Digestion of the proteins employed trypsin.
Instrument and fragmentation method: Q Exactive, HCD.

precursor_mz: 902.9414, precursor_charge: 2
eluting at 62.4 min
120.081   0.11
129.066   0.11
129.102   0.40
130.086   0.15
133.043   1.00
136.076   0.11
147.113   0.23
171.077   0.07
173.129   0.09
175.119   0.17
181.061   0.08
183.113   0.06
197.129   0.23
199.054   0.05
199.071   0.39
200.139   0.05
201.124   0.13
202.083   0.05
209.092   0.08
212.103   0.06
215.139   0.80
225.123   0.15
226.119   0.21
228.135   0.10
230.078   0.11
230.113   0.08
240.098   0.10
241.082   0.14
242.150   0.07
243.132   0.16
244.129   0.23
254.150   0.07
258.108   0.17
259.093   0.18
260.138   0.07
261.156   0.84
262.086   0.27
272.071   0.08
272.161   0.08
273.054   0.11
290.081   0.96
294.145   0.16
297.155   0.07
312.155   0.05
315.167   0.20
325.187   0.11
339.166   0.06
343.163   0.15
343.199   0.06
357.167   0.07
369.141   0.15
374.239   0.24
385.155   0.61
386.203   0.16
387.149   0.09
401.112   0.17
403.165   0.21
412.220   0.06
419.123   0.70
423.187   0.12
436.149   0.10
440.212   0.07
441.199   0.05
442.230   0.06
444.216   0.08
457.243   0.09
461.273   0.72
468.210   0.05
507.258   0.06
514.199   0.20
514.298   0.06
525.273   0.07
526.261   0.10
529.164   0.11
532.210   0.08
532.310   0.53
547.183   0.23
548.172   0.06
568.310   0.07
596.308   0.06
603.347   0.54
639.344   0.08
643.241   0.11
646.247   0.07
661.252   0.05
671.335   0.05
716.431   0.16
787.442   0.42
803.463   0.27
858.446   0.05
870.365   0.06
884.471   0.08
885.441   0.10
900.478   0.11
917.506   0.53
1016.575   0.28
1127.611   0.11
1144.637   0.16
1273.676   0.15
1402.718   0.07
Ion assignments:
immonium C(cam) 133.043
int(C[+57.0215]E) 290.081
y2 261.156
a2 215.139
y4 461.273
int(C[+57.0215]EE) 419.123
b3-H2O 385.155
y6 603.347
y5 532.310
y9 917.506
y1-H2O 129.102
y10 1016.575
int(C[+57.0215]E-CO) 262.086
y8 803.463
y3 374.239
int(C[+57.0215]EEQ) 547.183
y2-NH3 244.129
y1 147.113
b3 403.165
int(NSL) 315.167
b4-H2O 514.199
int(EE) 259.093
int(C[+57.0215]EE-H2O) 401.112
int(EQ) 258.108
y7 716.431
b2 243.132
int(NSLA) 386.203
y11 1144.637
int(EEQ-H2O) 369.141
y12 1273.676
b2-H2O 225.123
y1-NH3 130.086
int(EE-H2O) 241.082
int(SL) 201.124
b5-H2O 643.241
y9-NH3 900.478
y11-NH3 1127.611
int(QV) 228.135
int(EQ-H2O) 240.098
int(EEQ) 387.149
int(SL-CO) 173.129
int(AAS) 230.113
int(C[+57.0215]E-H2O) 272.071
b4 532.210
int(SLA) 272.161
y13 1402.718
int(SLA-H2O) 254.150
int(NSL-H2O) 297.155
y5-H2O 514.298
int(SLAA) 343.199
int(AAS-H2O) 212.103
b7-H2O 870.365
int(SL-H2O) 183.113
int(NS) 202.083
int(QV-CO) 200.139
b5 661.252
Possible sequences: {"EIC[+57.0215]EEQVNSLAASINK": "99%"}
Modifications: carbamidomethylation on C3
Monoisotopic mass: 1803.8673 Da
Matched intensity: 75%
Cleavages seen: 14 of 15
Order not shown by the fragments: E1-I2